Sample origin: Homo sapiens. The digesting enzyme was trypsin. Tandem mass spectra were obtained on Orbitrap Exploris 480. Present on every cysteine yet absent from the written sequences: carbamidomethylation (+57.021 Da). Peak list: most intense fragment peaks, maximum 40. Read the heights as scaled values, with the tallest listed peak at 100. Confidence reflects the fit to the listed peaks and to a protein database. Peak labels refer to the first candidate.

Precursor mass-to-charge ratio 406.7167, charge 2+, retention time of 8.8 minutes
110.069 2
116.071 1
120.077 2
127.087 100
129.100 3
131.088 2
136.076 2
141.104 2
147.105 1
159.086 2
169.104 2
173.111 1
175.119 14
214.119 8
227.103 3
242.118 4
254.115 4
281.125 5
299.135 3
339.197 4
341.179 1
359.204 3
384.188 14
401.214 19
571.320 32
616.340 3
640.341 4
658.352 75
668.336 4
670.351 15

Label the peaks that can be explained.
127.087 [a2], 175.119 [y1], 214.119 [a3], 227.103 [int(EP)], 281.125 [b4-18], 299.135 [b4], 384.188 [y3-17], 401.214 [y3], 571.320 [y5], 640.341 [y6-18], 658.352 [y6]

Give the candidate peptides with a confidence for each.
GPSGLEPR 98%

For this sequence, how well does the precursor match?
theoretical_mz=406.7167; error=0.0 ppm.